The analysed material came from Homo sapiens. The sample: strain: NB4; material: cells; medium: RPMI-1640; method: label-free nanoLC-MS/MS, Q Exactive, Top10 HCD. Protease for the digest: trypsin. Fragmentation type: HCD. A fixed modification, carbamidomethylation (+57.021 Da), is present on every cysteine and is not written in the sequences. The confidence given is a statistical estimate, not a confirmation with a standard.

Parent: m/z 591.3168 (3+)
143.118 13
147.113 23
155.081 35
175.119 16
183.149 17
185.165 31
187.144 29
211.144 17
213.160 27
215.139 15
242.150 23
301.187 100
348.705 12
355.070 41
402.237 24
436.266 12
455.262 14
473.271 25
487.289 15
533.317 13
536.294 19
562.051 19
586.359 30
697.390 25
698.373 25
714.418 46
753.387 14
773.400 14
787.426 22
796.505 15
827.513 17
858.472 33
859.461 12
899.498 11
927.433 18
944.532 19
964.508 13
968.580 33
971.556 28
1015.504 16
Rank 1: [+43.0058]-KPLTSNCTIQIATPGK [firm, 99%]
Mods: carbamylation on the N-terminus; Theoretical neutral mass: 1770.9298 Da; Explained intensity: 38%
Peaks accounted for: 147.113: y1, 242.150: b4(2+), 301.187: y3, 348.705: y7-H2O(2+), 402.237: y4, 455.262: y5-H2O, 473.271: y5, 586.359: y6, 697.390: y7-NH3, 714.418: y7, 827.513: y8, 927.433: b8-H2O